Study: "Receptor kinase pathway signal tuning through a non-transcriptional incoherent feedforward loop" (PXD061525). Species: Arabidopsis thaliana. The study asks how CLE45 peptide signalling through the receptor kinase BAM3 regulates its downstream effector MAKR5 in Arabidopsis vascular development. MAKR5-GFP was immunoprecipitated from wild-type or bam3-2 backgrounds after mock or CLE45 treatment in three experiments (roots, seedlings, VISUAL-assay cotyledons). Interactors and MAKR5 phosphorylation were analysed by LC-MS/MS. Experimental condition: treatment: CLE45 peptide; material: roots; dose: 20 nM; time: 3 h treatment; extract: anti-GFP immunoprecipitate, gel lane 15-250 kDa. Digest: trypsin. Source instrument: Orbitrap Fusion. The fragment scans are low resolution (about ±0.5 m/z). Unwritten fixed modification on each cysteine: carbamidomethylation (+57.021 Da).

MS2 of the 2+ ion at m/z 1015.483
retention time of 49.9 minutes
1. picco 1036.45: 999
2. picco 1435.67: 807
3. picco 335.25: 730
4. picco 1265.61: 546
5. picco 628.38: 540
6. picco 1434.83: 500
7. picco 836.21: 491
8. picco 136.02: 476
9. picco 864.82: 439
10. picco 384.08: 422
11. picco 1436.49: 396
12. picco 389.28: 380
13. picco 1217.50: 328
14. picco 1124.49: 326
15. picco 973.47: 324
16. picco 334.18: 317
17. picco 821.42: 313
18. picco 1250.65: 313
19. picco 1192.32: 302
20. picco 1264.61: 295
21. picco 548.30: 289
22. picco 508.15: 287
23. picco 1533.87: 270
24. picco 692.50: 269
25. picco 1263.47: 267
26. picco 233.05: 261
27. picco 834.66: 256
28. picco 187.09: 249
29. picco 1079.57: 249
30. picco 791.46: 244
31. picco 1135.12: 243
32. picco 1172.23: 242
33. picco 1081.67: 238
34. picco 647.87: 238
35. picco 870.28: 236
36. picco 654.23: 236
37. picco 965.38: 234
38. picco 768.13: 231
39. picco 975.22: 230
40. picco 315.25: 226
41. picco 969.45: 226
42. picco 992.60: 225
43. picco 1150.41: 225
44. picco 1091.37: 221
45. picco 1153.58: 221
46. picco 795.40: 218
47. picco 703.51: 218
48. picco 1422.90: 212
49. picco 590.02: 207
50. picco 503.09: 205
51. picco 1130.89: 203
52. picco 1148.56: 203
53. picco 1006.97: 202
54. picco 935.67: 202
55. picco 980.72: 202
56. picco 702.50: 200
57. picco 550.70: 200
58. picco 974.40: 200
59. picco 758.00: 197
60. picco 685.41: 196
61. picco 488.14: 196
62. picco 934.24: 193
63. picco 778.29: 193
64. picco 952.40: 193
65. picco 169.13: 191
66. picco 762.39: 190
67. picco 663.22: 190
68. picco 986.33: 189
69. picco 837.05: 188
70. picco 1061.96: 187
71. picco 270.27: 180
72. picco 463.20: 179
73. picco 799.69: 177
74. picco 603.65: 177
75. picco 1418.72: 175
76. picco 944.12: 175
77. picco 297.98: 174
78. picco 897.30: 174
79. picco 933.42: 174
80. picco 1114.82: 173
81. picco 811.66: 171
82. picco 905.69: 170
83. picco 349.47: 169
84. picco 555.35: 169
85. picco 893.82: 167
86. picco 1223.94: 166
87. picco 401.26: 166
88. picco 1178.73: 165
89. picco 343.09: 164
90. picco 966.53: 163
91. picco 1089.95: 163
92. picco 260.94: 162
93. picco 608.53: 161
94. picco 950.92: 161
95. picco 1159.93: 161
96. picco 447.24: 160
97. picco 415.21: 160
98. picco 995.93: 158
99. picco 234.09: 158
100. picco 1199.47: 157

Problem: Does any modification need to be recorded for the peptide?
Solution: No, there is none to report.

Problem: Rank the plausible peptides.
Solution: IGYYVGIDIAEGSIEDCR
Assignment confidence: confident

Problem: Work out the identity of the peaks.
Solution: [(1036.45, "y9"), (335.25, "y2"), (1434.83, "y13"), (836.21, "y7"), (136.02, "imm. Y"), (334.18, "b3"), (1264.61, "y11"), (1533.87, "y14"), (692.50, "y5"), (965.38, "y8"), (762.39, "y6-NH3"), (837.05, "y7 isotope"), (966.53, "y8 isotope")]

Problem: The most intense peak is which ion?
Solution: Ion y9 is the peak at m/z 1036.45: the last 9 residues (AEGSIEDCR), charge 1+.